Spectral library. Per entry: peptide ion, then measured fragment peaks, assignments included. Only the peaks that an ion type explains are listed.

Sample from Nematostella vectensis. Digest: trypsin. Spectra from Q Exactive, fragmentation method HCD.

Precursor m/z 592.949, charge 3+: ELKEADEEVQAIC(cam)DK
Peak: 129.102 / 620 y1-H2O
Peak: 130.086 / 94 y1-NH3
Peak: 133.043 / 114 immonium C(cam)
Peak: 147.113 / 149 y1
Peak: 200.103 / 32 internal-QA
Peak: 215.139 / 161 a2
Peak: 225.123 / 51 b2-H2O
Peak: 228.134 / 157 internal-VQ
Peak: 241.080 / 78 internal-EE-H2O
Peak: 245.076 / 98 internal-DE
Peak: 259.092 / 45 internal-EE
Peak: 262.140 / 253 y2
Peak: 276.064 / 170 internal-C(cam)D
Peak: 313.186 / 42 internal-QAI
Peak: 345.157 / 27 internal-AIC(cam)
Peak: 353.218 / 83 b3-H2O
Peak: 358.673 / 315 y6-H2O^2
Peak: 389.147 / 29 internal-IC(cam)D
Peak: 404.159 / 38 y3-H2O
Peak: 408.693 / 29 y7-NH3^2
Peak: 417.212 / 40 y7^2
Peak: 422.170 / 843 y3
Peak: 444.209 / 44 internal-KEAD
Peak: 445.156 / 29 internal-EADE
Peak: 463.703 / 32 b8-H2O^2
Peak: 482.259 / 100 b4-H2O
Peak: 500.273 / 42 b4
Peak: 535.253 / 572 y4
Peak: 553.297 / 137 b5-H2O
Peak: 571.316 / 34 b5
Peak: 606.291 / 999 y5
Peak: 668.327 / 286 b6-H2O
Peak: 686.333 / 71 b6
Peak: 716.337 / 166 y6-H2O
Peak: 717.324 / 611 y6-NH3
Peak: 734.350 / 594 y6
Peak: 758.851 / 80 y13-H2O^2
Peak: 797.371 / 199 b7-H2O
Peak: 815.377 / 142 b7
Peak: 833.421 / 193 y7
Peak: 926.409 / 302 b8-H2O
Peak: 944.419 / 402 b8
Peak: 1025.473 / 41 b9-H2O
Peak: 1043.478 / 37 b9
Assignment confidence: 0.99

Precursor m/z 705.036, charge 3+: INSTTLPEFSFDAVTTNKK
Peak: 147.113 / 241 y1
Peak: 200.140 / 160 a2
Peak: 211.108 / 151 b2-NH3
Peak: 228.134 / 385 b2
Peak: 297.155 / 125 b3-H2O
Peak: 315.165 / 210 b3
Peak: 499.247 / 98 b5-H2O
Peak: 591.350 / 237 y5
Peak: 690.414 / 130 y6
Peak: 742.374 / 999 y13^2
Peak: 798.916 / 164 y14^2
Peak: 839.407 / 136 b8-NH3
Peak: 849.448 / 115 y15^2
Peak: 876.473 / 221 y8
Peak: 943.480 / 140 y17^2
Peak: 1023.545 / 162 y9
Peak: 1110.578 / 229 y10
Peak: 1257.647 / 145 y11
Peak: 1483.749 / 594 y13
Assignment confidence: 0.90